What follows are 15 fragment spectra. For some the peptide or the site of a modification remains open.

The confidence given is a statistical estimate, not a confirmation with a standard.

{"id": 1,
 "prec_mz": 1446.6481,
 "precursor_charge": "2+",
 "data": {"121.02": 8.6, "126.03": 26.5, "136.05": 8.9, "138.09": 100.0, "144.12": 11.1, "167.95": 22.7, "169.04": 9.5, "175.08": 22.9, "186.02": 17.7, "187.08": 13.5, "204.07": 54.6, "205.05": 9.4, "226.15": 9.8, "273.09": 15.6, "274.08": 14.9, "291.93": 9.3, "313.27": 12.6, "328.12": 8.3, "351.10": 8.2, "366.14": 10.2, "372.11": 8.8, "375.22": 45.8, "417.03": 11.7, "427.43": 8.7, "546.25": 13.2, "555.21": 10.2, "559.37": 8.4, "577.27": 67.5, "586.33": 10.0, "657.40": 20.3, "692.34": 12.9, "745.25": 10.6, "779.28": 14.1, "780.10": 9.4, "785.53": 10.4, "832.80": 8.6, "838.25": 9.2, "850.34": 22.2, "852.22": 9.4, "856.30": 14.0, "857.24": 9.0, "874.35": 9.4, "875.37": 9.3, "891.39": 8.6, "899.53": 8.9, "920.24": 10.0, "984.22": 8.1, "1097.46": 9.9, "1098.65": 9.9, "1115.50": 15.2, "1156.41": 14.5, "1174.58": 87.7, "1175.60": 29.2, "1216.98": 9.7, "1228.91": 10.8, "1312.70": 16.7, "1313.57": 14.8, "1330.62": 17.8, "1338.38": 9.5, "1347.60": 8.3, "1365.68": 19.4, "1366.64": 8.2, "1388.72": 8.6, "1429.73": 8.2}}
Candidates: unassigned
Precursor neutral mass: 2891.282 Da

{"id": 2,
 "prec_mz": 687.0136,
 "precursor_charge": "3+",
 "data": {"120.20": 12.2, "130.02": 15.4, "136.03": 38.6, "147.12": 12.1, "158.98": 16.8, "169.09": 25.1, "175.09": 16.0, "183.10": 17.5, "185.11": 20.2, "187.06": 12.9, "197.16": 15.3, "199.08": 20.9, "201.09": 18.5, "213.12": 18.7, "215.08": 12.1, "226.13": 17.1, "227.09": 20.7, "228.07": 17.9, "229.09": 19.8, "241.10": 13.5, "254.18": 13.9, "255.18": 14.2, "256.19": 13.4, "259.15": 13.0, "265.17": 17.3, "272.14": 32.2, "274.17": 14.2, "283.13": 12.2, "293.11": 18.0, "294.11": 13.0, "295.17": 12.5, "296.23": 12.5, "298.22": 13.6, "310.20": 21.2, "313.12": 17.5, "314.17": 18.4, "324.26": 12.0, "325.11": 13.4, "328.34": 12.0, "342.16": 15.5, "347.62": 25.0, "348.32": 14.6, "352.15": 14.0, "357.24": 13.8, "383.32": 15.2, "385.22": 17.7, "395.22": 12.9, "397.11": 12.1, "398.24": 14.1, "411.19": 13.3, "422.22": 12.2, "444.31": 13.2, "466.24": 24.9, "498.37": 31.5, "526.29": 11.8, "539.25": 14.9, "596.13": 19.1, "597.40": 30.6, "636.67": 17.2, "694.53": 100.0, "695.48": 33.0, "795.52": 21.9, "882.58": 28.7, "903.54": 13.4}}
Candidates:
1. DGTGLGLGGGS[Phospho]PGASTPVLLPR (prob. 0.85)
Monoisotopic mass: 2058.0147 Da
From protein: FHF complex subunit HOOK-interacting protein 1B (Fhip1b, Q3U2I3)
Precursor neutral mass: 2058.019 Da
Marked peaks:
175.09	y1 +R
272.14	y2 +P
385.22	y3 +L
498.37	y4 +L
597.40	y5 +V
694.53	y6 +P
795.52	y7 +T
882.58	y8 +S
274.17	b3 +DGT
444.31	b5 +GL
254.18	y2-H2O
255.18	y2-NH3
313.12	b4-H2O
695.48	y6 13C

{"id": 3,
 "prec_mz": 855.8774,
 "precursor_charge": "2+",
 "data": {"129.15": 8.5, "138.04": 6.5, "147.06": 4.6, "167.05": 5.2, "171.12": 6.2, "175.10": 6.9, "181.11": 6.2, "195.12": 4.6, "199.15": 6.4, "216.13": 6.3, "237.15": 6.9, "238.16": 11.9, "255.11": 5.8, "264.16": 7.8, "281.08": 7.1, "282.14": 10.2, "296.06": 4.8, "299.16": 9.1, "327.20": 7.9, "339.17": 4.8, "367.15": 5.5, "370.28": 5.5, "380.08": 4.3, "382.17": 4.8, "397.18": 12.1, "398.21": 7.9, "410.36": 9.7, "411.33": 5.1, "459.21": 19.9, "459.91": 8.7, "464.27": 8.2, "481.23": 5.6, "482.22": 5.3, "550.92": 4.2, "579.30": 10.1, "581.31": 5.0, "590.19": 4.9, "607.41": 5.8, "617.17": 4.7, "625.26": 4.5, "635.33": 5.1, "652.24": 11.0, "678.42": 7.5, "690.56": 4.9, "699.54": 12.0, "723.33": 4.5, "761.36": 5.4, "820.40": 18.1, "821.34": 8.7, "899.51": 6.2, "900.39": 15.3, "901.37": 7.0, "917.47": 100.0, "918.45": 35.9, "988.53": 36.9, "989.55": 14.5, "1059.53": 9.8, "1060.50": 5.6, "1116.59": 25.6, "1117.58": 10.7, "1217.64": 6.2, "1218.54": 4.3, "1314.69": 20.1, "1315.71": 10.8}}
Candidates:
1. NTT[Phospho]PTGAAPPAGMTSTR (prob. 0.90)
2. NT[Phospho]TPTGAAPPAGMTSTR (prob. 0.10)
Monoisotopic mass: 1709.7444 Da
From protein: Microtubule-associated protein 4 (Map4, P27546)
Precursor neutral mass: 1709.740 Da
Marked peaks under the best match:
175.10	y1 +R
464.27	y4 +TST
820.40	y8
917.47	y9 +P
459.21	y9²⁺
988.53	y10 +A
1116.59	y12 +GA
1217.64	y13 +T
1314.69	y14 +P
216.13	b2 +NT
397.18	b3 +T[Phospho]
652.24	b6 +PTG
899.51	y9-H2O
900.39	y9-NH3
699.54	y15-H3PO4²⁺
199.15	b2-NH3
299.16	b3-H3PO4
380.08	b3-NH3
625.26	b7-H3PO4
1059.53	y11 or b11
821.34	y8 13C
901.37	y9-NH3 13C
918.45	y9 13C
989.55	y10 13C
1117.58	y12 13C
1218.54	y13 13C
1315.71	y14 13C

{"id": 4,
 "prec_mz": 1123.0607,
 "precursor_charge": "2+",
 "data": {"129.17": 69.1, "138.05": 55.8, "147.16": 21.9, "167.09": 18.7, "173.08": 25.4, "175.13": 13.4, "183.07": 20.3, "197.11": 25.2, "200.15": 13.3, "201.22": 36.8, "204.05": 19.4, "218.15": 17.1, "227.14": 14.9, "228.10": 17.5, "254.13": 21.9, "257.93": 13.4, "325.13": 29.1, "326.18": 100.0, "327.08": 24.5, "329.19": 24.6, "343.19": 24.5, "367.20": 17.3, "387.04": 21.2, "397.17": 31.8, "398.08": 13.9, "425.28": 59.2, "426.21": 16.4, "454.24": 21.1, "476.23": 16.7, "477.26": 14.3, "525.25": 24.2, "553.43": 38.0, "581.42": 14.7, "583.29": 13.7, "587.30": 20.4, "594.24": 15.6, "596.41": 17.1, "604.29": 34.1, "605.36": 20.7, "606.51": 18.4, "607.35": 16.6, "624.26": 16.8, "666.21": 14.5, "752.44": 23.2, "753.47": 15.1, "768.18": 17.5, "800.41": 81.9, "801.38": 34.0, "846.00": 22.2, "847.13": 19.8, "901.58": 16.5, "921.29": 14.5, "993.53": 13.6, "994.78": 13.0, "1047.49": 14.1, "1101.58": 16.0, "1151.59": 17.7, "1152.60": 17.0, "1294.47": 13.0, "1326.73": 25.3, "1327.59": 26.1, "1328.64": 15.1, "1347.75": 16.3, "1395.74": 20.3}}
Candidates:
1. AKPLDVKS[Phospho]PEAQTPVQEEAK (prob. 0.98)
Monoisotopic mass: 2244.1039 Da
From protein: Neurofilament heavy polypeptide (Nefh, P19246)
Precursor neutral mass: 2244.107 Da
Marked peaks:
147.16	y1 +K
218.15	y2 +A
476.23	y4 +EE
604.29	y5 +Q
800.41	y7 +PV
200.15	b2 +AK
525.25	b5 +PLD
752.44	b7 +VK
129.17	y1-H2O
329.19	y3-H2O
587.30	y5-NH3
1395.74	y13-H3PO4
183.07	b2-NH3
1047.49	b10-H3PO4
1327.59	b12-NH3
1347.75	b13-H3PO4
596.41	a6
901.58	y8 or b8-H2O
1326.73	y12 or b12-H2O
801.38	y7 13C
1328.64	b12-NH3 13C

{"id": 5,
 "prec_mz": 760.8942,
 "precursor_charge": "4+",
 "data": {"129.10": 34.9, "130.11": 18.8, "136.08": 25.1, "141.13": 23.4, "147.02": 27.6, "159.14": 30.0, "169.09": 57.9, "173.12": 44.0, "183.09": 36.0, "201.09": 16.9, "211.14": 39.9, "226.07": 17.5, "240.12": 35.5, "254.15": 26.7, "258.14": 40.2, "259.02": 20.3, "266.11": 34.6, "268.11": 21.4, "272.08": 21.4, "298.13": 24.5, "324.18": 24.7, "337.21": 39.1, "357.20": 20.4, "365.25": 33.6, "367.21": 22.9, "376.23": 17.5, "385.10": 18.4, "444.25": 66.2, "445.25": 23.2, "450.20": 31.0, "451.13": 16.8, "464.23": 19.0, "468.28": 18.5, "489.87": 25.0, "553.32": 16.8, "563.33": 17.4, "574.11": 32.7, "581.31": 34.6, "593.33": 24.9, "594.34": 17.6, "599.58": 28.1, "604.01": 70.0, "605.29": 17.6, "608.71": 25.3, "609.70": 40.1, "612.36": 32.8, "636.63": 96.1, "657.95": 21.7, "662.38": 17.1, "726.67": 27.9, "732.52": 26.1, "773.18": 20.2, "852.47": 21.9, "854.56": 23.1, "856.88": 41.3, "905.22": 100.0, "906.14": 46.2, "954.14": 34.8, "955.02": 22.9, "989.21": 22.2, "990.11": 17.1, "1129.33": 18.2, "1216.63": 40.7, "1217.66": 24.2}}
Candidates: none found
Precursor neutral mass: 3039.548 Da

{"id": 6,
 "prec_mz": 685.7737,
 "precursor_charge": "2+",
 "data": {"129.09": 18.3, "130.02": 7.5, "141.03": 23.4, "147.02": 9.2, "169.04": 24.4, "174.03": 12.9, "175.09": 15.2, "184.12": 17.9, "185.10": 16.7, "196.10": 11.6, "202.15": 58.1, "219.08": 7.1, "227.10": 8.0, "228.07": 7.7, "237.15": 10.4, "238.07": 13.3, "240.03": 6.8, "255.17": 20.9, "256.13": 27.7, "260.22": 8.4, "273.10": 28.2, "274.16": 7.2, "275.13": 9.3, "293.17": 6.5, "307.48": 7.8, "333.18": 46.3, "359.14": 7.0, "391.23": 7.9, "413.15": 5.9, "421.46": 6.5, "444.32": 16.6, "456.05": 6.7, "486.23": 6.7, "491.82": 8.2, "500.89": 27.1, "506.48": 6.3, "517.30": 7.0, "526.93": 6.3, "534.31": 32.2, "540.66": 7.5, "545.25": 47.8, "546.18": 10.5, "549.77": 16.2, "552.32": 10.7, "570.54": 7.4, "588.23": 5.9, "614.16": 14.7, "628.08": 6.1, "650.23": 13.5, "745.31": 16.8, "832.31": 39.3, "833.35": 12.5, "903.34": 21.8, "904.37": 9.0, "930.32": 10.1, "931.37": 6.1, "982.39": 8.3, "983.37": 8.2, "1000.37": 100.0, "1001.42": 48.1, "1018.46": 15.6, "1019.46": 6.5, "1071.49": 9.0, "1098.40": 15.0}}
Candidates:
1. NSAPASMS[Phospho]PDGTR (prob. 0.99)
Monoisotopic mass: 1369.5333 Da
From protein: Dedicator of cytokinesis protein 4 (Dock4, P59764)
Precursor neutral mass: 1369.533 Da
Marked peaks:
175.09	y1 +R
333.18	y3 +GT
545.25	y5 +PD
930.32	y8 +SMS[Phospho]
549.77	y10²⁺ +PA
202.15	b2 +NS
273.10	b3 +A
745.31	y7-H3PO4
832.31	y8-H3PO4
903.34	y9-H3PO4
1000.37	y10-H3PO4
540.66	y10-H2O²⁺
1071.49	y11-H3PO4
184.12	b2-H2O
255.17	b3-H2O
256.13	b3-NH3
174.03	a2
1098.40	y10 or b12-H3PO4
546.18	y5 13C
833.35	y8-H3PO4 13C
904.37	y9-H3PO4 13C
931.37	y8 13C

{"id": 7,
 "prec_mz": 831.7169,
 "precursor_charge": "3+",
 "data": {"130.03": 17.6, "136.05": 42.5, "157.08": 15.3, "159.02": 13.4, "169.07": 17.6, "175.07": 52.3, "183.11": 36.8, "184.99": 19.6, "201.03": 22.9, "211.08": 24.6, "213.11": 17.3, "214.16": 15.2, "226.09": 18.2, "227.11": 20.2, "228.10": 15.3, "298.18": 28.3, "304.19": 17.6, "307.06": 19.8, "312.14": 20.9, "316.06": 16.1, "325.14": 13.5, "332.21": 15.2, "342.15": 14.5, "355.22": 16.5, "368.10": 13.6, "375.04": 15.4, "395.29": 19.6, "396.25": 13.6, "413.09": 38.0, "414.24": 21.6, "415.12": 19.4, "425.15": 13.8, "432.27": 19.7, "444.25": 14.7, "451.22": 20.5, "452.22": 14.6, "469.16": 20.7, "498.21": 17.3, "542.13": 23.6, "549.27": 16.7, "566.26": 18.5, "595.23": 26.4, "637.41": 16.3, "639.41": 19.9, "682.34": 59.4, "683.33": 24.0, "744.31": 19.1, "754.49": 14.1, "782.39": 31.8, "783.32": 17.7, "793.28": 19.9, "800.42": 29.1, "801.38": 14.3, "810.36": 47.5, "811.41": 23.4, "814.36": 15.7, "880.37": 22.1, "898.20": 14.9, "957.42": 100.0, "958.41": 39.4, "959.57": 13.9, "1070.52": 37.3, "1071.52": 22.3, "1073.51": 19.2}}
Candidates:
1. SGS[Phospho]PGTPAYPLSDLLFQSYQER (prob. 0.65)
2. SGSPGT[Phospho]PAYPLSDLLFQSYQER (prob. 0.15)
3. S[Phospho]GSPGTPAYPLSDLLFQSYQER (prob. 0.15)
From protein: Coiled-coil domain-containing protein 97 (Ccdc97, Q9DBT3)
Precursor neutral mass: 2492.129 Da
Marked peaks under the best match:
175.07	y1 +R
304.19	y2 +E
432.27	y3 +Q
595.23	y4 +Y
298.18	y4²⁺
682.34	y5 +S
810.36	y6 +Q
957.42	y7 +F
1070.52	y8 +L
312.14	b3 +SGS[Phospho]
157.08	y1-H2O
368.10	b5-H3PO4
469.16	b6-H3PO4
566.26	b7-H3PO4
800.42	b9-H3PO4
549.27	b12-H3PO4²⁺
880.37	b9-H2O or y14²⁺
136.05	imm. Y
683.33	y5 13C
801.38	b9-H3PO4 13C
811.41	y6 13C
958.41	y7 13C
1071.52	y8 13C

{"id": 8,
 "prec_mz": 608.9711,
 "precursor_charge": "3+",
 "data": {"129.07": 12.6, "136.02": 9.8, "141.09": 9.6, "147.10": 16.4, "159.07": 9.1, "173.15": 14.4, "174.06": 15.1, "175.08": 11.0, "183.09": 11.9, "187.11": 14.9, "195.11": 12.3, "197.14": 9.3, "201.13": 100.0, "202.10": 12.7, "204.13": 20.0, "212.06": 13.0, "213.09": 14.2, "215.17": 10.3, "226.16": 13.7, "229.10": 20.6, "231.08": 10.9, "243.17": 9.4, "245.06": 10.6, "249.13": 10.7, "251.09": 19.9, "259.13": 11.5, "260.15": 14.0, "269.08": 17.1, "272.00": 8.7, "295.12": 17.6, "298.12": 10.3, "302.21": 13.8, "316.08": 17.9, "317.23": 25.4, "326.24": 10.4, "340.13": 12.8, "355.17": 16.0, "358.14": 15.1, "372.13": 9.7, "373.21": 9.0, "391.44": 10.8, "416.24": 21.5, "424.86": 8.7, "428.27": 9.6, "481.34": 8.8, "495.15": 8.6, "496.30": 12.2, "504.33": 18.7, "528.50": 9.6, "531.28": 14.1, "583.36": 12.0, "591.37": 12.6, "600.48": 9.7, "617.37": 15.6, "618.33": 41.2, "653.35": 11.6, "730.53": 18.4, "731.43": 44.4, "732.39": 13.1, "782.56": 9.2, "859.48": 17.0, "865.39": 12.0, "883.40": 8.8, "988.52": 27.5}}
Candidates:
1. LSSAS[Phospho]PQETIISDVLGK (prob. 0.75)
2. LSS[Phospho]ASPQETIISDVLGK (prob. 0.10)
3. LSSASPQET[Phospho]IISDVLGK (prob. 0.05)
From protein: Centriolar coiled-coil protein of 110 kDa (Ccp110, Q7TSH4)
Precursor neutral mass: 1823.891 Da
Marked peaks under the best match:
147.10	y1 +K
204.13	y2 +G
317.23	y3 +L
416.24	y4 +V
531.28	y5 +D
618.33	y6 +S
731.43	y7 +I
201.13	b2 +LS
129.07	y1-H2O
187.11	y2-NH3
183.09	b2-H2O
428.27	b5-H3PO4
653.35	b7-H3PO4
883.40	b9-H3PO4
173.15	a2
260.15	a3
732.39	y7 13C

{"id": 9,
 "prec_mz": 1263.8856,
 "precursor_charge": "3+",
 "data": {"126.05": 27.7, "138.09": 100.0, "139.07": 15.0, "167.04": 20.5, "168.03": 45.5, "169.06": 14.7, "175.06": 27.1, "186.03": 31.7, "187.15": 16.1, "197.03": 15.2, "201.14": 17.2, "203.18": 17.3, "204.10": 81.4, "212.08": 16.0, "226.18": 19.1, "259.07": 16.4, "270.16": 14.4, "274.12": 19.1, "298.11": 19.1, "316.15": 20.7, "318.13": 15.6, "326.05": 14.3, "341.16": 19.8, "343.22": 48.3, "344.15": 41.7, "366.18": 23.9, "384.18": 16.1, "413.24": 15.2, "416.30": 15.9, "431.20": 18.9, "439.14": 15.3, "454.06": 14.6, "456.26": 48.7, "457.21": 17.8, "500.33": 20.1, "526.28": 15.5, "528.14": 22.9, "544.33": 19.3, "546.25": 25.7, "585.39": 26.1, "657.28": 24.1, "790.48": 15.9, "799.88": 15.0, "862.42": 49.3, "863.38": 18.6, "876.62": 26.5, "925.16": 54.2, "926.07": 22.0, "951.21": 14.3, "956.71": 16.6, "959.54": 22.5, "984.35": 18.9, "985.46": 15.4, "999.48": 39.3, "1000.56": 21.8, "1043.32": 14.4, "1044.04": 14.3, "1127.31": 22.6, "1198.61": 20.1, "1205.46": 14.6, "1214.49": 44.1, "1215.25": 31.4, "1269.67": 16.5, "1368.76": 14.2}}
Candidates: unassigned
Precursor neutral mass: 3788.635 Da

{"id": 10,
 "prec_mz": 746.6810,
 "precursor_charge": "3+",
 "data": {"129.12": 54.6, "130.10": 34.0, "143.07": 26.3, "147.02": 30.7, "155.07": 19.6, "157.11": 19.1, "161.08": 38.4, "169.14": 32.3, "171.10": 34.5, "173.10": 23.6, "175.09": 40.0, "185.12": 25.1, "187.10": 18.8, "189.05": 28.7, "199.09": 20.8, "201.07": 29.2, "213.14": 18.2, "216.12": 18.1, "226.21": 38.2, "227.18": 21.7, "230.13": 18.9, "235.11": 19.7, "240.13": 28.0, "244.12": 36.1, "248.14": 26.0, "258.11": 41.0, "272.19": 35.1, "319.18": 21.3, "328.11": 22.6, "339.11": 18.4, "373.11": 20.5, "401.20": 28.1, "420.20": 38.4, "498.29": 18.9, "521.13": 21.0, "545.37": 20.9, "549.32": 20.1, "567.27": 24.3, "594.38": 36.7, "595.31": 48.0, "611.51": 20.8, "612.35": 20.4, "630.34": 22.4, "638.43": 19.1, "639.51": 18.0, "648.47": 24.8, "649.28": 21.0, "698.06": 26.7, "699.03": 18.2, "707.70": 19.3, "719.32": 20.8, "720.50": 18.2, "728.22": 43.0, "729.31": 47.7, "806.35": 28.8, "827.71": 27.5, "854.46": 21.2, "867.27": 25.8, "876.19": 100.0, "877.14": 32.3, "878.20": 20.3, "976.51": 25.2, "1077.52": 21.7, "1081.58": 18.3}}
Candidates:
1. TSSNPGALS[Phospho]HETGLSGLETATK (prob. 0.80)
2. TSSNPGALSHET[Phospho]GLSGLETATK (prob. 0.20)
From protein: Oxidation resistance protein 1 (Oxr1, Q4KMM3)
Precursor neutral mass: 2237.021 Da
Marked peaks under the best match:
147.02	y1 +K
248.14	y2 +T
319.18	y3 +A
420.20	y4 +T
549.32	y5 +E
719.32	y7 +GL
806.35	y8 +S
976.51	y10 +GL
1077.52	y11 +T
189.05	b2 +TS
728.22	b8
129.12	y1-H2O
230.13	y2-H2O
373.11	b4-NH3
161.08	a2
867.27	a9 or y17-H2O²⁺
876.19	y17²⁺ or y18-H3PO4²⁺

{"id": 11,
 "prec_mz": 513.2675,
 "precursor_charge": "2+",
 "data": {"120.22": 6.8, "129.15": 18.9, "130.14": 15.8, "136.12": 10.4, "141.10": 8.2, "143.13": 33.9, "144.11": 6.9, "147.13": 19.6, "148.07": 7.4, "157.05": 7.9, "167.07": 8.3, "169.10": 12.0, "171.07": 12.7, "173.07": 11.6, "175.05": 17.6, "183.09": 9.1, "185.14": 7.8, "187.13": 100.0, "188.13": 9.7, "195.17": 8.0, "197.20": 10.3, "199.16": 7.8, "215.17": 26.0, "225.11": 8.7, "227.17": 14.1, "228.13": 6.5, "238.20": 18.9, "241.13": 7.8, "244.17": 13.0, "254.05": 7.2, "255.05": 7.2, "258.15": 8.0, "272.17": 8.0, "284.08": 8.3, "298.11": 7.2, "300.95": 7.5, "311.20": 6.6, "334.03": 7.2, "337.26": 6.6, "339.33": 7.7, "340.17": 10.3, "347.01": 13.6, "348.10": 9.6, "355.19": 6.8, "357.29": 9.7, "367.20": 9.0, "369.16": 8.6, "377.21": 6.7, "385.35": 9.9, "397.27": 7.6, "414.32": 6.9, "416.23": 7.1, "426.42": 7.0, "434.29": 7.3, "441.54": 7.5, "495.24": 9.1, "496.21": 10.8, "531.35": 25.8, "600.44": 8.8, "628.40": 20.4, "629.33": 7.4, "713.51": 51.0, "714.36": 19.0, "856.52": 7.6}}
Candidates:
1. TLLS[Phospho]PSSIK (prob. 0.99)
Monoisotopic mass: 1024.5206 Da
From protein: Zinc finger homeobox protein 3 (Zfhx3, Q61329)
Precursor neutral mass: 1024.520 Da
Marked peaks:
147.13	y1 +K
347.01	y3 +SI
434.29	y4 +S
531.35	y5 +P
215.17	b2 +TL
495.24	b4 +LS[Phospho]
129.15	y1-H2O
416.23	y4-H2O
600.44	y6-H3PO4
713.51	y7-H3PO4
197.20	b2-H2O
397.27	b4-H3PO4
187.13	a2
714.36	y7-H3PO4 13C

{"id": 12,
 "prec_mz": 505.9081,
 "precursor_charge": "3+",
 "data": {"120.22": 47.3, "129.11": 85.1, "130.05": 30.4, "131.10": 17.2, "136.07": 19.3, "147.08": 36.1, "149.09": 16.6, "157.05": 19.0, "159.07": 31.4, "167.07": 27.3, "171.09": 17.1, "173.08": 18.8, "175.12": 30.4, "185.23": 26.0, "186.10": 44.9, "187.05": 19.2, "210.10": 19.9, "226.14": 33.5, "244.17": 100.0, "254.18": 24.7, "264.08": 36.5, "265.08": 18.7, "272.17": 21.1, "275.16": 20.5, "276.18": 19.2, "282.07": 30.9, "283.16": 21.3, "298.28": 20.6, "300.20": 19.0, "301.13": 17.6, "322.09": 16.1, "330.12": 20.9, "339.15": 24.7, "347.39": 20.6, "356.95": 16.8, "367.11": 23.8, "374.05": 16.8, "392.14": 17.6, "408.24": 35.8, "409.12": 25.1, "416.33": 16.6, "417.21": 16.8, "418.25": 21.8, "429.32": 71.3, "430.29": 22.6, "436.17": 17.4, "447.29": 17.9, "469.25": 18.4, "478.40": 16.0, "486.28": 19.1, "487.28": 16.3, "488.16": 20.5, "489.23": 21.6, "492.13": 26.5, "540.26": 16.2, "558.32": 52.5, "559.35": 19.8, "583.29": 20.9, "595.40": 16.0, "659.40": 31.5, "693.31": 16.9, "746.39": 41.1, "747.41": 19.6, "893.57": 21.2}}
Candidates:
1. ASS[Phospho]PSLFSTEGKPK (prob. 0.85)
2. ASSPS[Phospho]LFSTEGKPK (prob. 0.05)
Monoisotopic mass: 1514.7018 Da
From protein: SH3 domain-containing kinase-binding protein 1 (Sh3kbp1, Q8R550)
Precursor neutral mass: 1514.702 Da
Marked peaks under the best match:
147.08	y1 +K
244.17	y2 +P
429.32	y4 +GK
558.32	y5 +E
659.40	y6 +T
746.39	y7 +S
374.05	y7²⁺
893.57	y8 +F
447.29	y8²⁺
159.07	b2 +AS
129.11	y1-H2O
226.14	y2-H2O
540.26	y5-H2O
492.13	b5-H2O
120.22	imm. F
430.29	y4 13C
559.35	y5 13C
747.41	y7 13C

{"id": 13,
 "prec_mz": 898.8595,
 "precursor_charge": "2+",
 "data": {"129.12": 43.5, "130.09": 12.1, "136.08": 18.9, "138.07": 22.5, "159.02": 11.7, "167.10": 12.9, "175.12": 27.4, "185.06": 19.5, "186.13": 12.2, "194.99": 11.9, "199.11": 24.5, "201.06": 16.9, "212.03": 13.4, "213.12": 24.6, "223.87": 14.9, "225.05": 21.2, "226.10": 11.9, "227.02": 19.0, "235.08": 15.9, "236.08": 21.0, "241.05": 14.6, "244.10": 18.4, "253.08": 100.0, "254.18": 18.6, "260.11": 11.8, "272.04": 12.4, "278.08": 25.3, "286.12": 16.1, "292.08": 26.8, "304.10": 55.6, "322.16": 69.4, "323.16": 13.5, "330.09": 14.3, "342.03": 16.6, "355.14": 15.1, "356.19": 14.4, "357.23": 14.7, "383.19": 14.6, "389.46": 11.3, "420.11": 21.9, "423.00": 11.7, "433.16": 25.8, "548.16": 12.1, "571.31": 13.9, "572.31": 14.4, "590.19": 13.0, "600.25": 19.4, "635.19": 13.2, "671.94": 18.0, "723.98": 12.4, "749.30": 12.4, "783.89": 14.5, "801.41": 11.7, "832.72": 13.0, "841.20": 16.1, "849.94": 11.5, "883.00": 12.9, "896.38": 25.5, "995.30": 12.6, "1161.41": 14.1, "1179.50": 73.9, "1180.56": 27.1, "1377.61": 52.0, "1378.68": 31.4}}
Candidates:
1. DHS[Phospho]PTPSVFNSDEER (prob. 0.98)
Monoisotopic mass: 1795.7050 Da
From protein: Pre-mRNA 3'-end-processing factor FIP1 (Fip1l1, Q9D824)
Precursor neutral mass: 1795.704 Da
Marked peaks:
175.12	y1 +R
304.10	y2 +E
433.16	y3 +E
548.16	y4 +D
635.19	y5 +S
749.30	y6 +N
896.38	y7 +F
995.30	y8 +V
1179.50	y10 +PS
1377.61	y12 +PT
253.08	b2 +DH
420.11	b3 +S[Phospho]
286.12	y2-H2O
723.98	y13-H3PO4²⁺
235.08	b2-H2O
322.16	b3-H3PO4
600.25	b5-H2O
225.05	a2
590.19	a5
849.94	parent-H3PO4²⁺
1180.56	y10 13C
1378.68	y12 13C

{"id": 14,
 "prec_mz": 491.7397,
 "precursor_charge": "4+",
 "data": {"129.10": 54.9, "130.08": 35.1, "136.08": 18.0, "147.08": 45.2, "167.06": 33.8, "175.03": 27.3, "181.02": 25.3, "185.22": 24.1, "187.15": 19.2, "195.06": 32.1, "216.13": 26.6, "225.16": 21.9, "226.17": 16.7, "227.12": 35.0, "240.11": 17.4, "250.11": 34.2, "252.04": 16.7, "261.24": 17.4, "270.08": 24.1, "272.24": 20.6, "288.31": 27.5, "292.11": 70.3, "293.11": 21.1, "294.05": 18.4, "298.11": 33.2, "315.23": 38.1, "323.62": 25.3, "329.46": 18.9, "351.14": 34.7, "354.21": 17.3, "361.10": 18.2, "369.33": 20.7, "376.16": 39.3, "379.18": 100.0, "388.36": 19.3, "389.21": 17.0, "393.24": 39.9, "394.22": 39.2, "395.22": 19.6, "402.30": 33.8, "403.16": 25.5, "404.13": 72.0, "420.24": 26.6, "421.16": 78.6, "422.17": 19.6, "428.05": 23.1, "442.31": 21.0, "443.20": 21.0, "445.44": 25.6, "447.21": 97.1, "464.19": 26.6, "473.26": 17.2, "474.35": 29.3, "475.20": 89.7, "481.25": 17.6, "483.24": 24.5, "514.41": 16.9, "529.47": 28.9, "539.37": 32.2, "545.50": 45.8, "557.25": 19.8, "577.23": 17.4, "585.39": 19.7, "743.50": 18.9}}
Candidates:
1. SQQQLHSPALS[Phospho]PAHSPAK (prob. 0.90)
2. SQQQLHS[Phospho]PALSPAHSPAK (prob. 0.05)
3. SQQQLHSPALSPAHS[Phospho]PAK (prob. 0.05)
Monoisotopic mass: 1962.9313 Da
From protein: Protein bassoon (Bsn, O88737)
Precursor neutral mass: 1962.930 Da
Marked peaks under the best match:
147.08	y1 +K
315.23	y3 +PA
402.30	y4 +S
539.37	y5 +H
216.13	b2 +SQ
585.39	b5 +QQL
129.10	y1-H2O

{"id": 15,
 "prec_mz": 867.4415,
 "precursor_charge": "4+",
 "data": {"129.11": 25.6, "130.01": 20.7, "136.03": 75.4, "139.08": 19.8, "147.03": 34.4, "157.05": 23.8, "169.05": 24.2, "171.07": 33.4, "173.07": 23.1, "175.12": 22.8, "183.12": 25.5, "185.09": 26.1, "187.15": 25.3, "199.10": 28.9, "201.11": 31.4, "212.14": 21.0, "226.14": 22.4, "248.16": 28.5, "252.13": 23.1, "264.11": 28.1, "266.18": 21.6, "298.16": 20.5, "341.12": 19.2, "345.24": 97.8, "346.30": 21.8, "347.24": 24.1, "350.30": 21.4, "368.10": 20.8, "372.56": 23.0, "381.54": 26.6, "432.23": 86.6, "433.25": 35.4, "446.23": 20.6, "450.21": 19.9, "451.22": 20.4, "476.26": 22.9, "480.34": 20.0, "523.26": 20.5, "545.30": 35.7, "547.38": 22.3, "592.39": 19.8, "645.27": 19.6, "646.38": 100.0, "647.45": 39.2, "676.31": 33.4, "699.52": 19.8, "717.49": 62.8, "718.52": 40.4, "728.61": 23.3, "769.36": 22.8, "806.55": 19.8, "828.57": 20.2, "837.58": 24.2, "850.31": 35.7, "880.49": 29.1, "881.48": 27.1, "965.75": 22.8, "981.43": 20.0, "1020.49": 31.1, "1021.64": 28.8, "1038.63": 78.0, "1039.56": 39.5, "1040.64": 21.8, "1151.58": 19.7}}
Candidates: no peptide assigned
Precursor neutral mass: 3465.737 Da

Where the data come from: The sample was prepared from Mus musculus. Measurements were performed with Orbitrap Fusion Lumos as the instrument. The fragment scans are low resolution (about ±0.5 m/z).